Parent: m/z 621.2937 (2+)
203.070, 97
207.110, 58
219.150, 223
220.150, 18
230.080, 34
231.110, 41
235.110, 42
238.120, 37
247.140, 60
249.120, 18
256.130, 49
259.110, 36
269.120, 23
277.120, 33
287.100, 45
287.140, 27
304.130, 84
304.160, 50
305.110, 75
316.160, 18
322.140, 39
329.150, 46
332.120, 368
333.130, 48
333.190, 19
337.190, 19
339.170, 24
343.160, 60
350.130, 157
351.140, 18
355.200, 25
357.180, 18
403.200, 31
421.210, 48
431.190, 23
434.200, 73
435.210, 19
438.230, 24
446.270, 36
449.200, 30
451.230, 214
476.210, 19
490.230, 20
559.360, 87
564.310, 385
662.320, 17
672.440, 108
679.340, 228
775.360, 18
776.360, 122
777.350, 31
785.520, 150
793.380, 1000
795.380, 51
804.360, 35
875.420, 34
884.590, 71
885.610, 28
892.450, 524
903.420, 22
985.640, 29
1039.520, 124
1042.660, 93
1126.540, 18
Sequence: no confident match
Observed mass: 1240.573 Da

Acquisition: Species of origin: Rattus norvegicus. Digestion: trypsin. Source instrument: Q Exactive HF-X.